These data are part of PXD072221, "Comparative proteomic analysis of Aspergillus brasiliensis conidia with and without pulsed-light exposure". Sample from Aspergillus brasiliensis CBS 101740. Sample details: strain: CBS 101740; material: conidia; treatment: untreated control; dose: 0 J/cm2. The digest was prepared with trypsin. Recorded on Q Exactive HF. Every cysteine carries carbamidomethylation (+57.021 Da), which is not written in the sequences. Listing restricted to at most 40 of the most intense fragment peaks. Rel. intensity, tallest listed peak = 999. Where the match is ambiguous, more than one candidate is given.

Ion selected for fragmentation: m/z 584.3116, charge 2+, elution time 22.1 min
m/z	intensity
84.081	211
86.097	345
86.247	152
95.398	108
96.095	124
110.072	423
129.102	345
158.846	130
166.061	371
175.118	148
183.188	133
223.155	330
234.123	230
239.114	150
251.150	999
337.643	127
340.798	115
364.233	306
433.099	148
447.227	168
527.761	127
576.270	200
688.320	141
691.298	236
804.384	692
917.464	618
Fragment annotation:
- 175.118: y1
- 447.227: y4
- 576.270: y5
- 691.298: y6
- 804.384: y7
- 917.464: y8
- 527.761: y9²⁺
- 251.150: b2
- 364.233: b3
- 337.643: y6-NH3²⁺
- 223.155: a2
- 86.097: imm L/I
- 110.072: imm H
Candidate peptides:
1. LHIIDEANSR, 99%
Molecular formula: C49H82N16O17
Error: +3.6 ppm
Backbone bonds with an ion: 7 of 9
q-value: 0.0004
Protein: Uncharacterized protein (ASPBRDRAFT_256920, A0A1L9V2R8)
Taxon: Aspergillus brasiliensis